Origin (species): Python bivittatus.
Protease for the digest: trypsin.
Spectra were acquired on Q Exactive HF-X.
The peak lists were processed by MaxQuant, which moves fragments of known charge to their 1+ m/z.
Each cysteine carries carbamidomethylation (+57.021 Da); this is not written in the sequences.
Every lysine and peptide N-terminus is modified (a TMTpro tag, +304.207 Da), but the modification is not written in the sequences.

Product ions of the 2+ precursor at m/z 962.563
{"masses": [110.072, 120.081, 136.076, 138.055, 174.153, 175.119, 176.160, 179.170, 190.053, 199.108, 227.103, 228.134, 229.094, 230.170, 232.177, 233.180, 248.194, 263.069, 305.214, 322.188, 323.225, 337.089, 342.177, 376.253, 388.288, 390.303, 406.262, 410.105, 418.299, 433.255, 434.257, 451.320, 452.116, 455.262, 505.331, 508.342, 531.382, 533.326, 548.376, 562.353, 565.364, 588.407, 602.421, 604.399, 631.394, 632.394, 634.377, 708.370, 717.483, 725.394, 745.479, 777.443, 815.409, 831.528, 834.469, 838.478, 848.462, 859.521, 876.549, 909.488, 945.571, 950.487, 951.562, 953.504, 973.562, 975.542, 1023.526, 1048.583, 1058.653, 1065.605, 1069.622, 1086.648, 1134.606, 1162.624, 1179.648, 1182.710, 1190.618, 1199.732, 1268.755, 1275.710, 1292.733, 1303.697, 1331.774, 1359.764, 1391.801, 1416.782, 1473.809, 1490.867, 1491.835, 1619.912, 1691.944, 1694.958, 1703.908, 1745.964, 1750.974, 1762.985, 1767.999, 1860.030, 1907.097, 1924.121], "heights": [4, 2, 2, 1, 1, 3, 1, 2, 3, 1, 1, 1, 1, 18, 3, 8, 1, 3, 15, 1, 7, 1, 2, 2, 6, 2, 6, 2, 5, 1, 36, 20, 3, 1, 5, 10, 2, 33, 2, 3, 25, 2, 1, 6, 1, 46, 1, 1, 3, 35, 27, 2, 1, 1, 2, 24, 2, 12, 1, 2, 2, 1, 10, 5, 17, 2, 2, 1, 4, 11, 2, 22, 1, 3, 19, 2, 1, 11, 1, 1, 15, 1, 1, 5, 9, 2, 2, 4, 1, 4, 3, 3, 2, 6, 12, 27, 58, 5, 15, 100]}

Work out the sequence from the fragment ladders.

The precursor's neutral mass is 1923.111 Da, given m/z 962.563 and charge 2+.

y series, read from the C-terminus, beginning at water plus a proton (19.018):
y1 451.320: +432.302 = K(+304.21)
y2 508.342: +57.022 = G
y3 565.364: +57.022 = G
y4 725.394: +160.030 = C(+57.02)
y5 838.478: +113.084 = L/I
y6 951.562: +113.084 = L/I
y7 1065.605: +114.043 = N
y8 1179.648: +114.043 = N
y9 1292.733: +113.085 = L/I
y10 1391.801: +99.068 = V
y11 1490.867: +99.066 = V
Last y ion to whole peptide (MH+): 433.25 = E with the terminal +304.21

Reading the b ions from the N-terminus, with a proton (1.007) as the start:
b1 434.257: +433.250 = E with the terminal +304.21
b2 533.326: +99.069 = V
b3 632.394: +99.068 = V
b4 745.479: +113.085 = L/I
b5 859.521: +114.042 = N
b6 973.562: +114.041 = N
b7 1086.648: +113.086 = L/I
b8 1199.732: +113.084 = L/I
b9 1359.764: +160.032 = C(+57.02)
b10 1416.782: +57.018 = G
b11 1473.809: +57.027 = G
How far from the last b ion to MH+ minus water? 432.30 = K(+304.21)

The match is EVVINNLLCGGK (calculated mass 1923.111 Da). The masses do not tell L from I, so that choice is not read from the ladders.

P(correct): 99%
What each peak is: 451.320 [y1+] | 508.342 [y2+] | 565.364 [y3+] | 725.394 [y4+] | 838.478 [y5+] | 951.562 [y6+] | 1065.605 [y7+] | 1179.648 [y8+] | 1292.733 [y9+] | 1391.801 [y10+] | 1490.867 [y11+] | 434.257 [b1+] | 533.326 [b2+] | 632.394 [b3+] | 745.479 [b4+] | 859.521 [b5+] | 973.562 [b6+] | 1086.648 [b7+] | 1199.732 [b8+] | 1359.764 [b9+] | 1416.782 [b10+] | 1473.809 [b11+] | 708.370 [y4-NH3+] | 1048.583 [y7-NH3+] | 1162.624 [y8-NH3+] | 1275.710 [y9-NH3+] | 1069.622 [b7-NH3+] | 1182.710 [b8-NH3+] | 406.262 [a1+] | 505.331 [a2+] | 604.399 [a3+] | 717.483 [a4+] | 831.528 [a5+] | 945.571 [a6+] | 1058.653 [a7+] | 1331.774 [a9+] | 1924.121 [prec+] | 228.134 [internal-IN] | 229.094 [internal-NN] | 342.177 [internal-INN] | 455.262 [internal-INNL] | 305.214 [tag ion]